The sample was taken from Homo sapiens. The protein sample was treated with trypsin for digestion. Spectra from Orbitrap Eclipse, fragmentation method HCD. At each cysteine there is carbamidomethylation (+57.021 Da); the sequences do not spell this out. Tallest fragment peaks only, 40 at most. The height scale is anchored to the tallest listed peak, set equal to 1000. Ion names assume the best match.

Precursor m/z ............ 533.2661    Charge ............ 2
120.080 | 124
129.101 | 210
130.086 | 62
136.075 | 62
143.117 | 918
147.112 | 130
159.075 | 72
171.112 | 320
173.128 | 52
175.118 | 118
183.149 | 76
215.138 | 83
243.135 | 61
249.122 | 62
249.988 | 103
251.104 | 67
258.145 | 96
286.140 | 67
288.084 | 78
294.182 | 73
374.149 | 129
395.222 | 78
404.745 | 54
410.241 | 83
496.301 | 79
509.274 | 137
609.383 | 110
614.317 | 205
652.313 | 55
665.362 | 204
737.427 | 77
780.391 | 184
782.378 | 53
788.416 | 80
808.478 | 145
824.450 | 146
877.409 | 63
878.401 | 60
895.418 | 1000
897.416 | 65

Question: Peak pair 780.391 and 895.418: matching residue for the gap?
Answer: The spacing comes out at 115.027. That corresponds to aspartate (D), residue mass 115.027.

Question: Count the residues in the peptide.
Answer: Residues: 10.

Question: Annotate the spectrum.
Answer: y1 +K (147.112), y2 +F (294.182), y4 +NT (509.274), y6 +GV (665.362), y7 +D (780.391), y8 +D (895.418), b2 +AV (171.112), b3 +D (286.140), y1-H2O (129.101), y1-NH3 (130.086), y8-H2O (877.409), y8-NH3 (878.401), a2 (143.117), a3 (258.145), int TF (249.122), int DDG (288.084), imm(F) (120.080)

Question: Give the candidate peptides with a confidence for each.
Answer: AVDDGVNTFK
P(correct): 0.99

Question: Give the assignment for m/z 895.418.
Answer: It is y8 at m/z 895.418: the last 8 residues (DDGVNTFK), charge 1+.